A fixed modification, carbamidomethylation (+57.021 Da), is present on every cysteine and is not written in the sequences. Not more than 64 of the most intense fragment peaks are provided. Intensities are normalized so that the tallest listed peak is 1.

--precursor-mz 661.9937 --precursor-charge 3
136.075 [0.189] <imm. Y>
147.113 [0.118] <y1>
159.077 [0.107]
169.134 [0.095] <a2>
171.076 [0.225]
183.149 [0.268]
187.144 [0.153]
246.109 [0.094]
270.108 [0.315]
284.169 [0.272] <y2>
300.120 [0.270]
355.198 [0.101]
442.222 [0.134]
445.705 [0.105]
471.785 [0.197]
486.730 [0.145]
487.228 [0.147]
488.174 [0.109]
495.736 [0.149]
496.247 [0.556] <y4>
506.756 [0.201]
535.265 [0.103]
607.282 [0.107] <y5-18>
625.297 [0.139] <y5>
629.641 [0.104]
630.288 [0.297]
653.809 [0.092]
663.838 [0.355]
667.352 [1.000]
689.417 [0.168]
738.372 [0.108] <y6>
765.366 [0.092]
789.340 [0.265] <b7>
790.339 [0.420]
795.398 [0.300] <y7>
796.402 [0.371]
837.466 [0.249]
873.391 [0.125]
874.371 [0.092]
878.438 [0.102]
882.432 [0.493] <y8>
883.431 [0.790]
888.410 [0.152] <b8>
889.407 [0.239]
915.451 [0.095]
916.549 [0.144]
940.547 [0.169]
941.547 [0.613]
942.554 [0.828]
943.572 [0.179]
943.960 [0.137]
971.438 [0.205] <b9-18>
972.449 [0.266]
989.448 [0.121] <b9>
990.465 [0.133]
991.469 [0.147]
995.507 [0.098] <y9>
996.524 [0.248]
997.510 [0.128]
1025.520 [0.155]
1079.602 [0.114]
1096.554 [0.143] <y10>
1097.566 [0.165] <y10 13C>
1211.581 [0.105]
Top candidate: VPGYEDQVTISGLEPDHK
Estimated probability: 99%
Modifications: none | Calculated monoisotopic mass: 1982.9585 Da | Error: +0.4 ppm | Explained intensity: 25% | Backbone bonds with an ion: 10 of 17 | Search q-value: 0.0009 | Observed mass: 1982.959 Da

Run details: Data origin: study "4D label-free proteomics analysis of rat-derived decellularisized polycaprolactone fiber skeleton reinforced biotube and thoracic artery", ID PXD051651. Taxon: Rattus norvegicus. Experimental condition: material: decellularized polycaprolactone fiber reinforced biotube. Digestion of the proteins employed trypsin. Instrument: Orbitrap Fusion (fragmentation by HCD).